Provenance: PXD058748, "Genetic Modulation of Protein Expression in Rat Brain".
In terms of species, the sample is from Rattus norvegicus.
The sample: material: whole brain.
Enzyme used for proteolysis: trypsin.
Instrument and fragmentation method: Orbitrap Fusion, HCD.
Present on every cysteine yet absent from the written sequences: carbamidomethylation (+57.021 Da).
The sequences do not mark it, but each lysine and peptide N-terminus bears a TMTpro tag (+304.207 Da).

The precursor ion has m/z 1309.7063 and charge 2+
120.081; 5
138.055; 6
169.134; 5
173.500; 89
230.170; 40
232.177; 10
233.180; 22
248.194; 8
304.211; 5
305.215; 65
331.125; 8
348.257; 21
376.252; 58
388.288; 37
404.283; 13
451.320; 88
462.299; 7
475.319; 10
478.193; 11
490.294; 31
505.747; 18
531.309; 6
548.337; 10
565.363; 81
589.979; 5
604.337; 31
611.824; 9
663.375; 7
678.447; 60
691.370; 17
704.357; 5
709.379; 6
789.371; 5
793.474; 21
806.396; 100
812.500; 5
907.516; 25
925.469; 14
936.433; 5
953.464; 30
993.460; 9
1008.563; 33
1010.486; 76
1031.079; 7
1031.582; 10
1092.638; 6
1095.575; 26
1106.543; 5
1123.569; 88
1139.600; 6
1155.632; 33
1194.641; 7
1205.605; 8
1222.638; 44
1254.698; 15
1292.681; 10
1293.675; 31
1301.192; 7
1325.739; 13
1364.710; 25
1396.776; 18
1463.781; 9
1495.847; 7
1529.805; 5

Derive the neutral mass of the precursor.
2617.398 Da, where the mass equals 2 times (m/z − 1.00728).

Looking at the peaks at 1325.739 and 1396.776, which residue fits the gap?
The gap equals 71.037 and corresponds to alanine (A), which has a residue mass of 71.037.

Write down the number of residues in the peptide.
The peptide is 19 residues long.

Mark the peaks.
- y1 +K, 451.320
- y2 +N, 565.363
- y3 +I, 678.447
- y4 +D, 793.474
- y5 +N, 907.516
- y6 +T, 1008.563
- y7 +F, 1155.632
- y8 +V, 1254.698
- y9 +A, 1325.739
- y9^2+, 663.375
- y10 +A, 1396.776
- y11 +V, 1495.847
- b1 +A, 376.252
- b2 +N, 490.294
- b3 +N, 604.337
- b4 +S, 691.370
- b5 +D, 806.396
- b6 +F, 953.464
- b7 +G, 1010.486
- b8 +L, 1123.569
- b9 +V, 1222.638
- b10 +A, 1293.675
- b11 +A, 1364.710
- b12 +V, 1463.781
- y2-NH3, 548.337
- b5-NH3, 789.371
- b6-NH3, 936.433
- b7-NH3, 993.460
- b8-NH3, 1106.543
- b9-NH3, 1205.605
- a1, 348.257
- a2, 462.299
- a6, 925.469
- a8, 1095.575
- a9, 1194.641
- precursor-NH3^2+, 1301.192
- int TND, 331.125
- int FTND, 478.193
- imm(F), 120.081
- whole tag, 305.215

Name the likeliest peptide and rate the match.
ANNSDFGLVAAVFTNDINK
Conf.: 99%

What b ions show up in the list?
b1, b2, b3, b4, b5, b6, b7, b8, b9, b10, b11 and b12.

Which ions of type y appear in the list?
y1, y2, y3, y4, y5, y6, y7, y8, y9, y10 and y11.

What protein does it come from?
Retinal dehydrogenase 2 (Aldh1a2, Q63639), residues 438 to 456.